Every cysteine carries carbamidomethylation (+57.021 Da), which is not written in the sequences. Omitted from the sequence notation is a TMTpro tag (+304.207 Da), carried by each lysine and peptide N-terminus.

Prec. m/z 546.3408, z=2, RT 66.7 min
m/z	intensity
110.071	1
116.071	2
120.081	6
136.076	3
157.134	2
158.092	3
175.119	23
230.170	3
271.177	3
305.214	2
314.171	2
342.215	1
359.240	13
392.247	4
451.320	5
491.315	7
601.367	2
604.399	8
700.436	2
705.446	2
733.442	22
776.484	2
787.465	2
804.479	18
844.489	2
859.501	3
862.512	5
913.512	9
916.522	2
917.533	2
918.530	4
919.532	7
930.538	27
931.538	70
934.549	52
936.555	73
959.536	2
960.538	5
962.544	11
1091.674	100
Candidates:
- SVLEALR | 0.60
- SVLEAIR | 0.40
Mass alone cannot separate the I and L versions.
Labelled peaks, taking the likeliest candidate: 158.092: y1-NH3, 175.119: y1, 271.177: y2-NH3, 305.214: whole tag, 314.171: int(LEA), 342.215: y3-NH3, 359.240: y3, 392.247: b1, 491.315: b2, 601.367: y5, 604.399: b3, 700.436: y6, 705.446: a4, 733.442: b4, 776.484: a5, 804.479: b5, 1091.674: precursor

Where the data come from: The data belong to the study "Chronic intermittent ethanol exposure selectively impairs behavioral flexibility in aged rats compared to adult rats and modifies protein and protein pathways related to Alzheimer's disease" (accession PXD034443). Source species: Rattus norvegicus. Recorded for this sample: material: hippocampus; time: young adult (8 weeks old at start); tmt mix: ethanol gavage and water gavage rats; fraction: 5. For digestion, trypsin was used. The mass spectrometer was Q Exactive HF.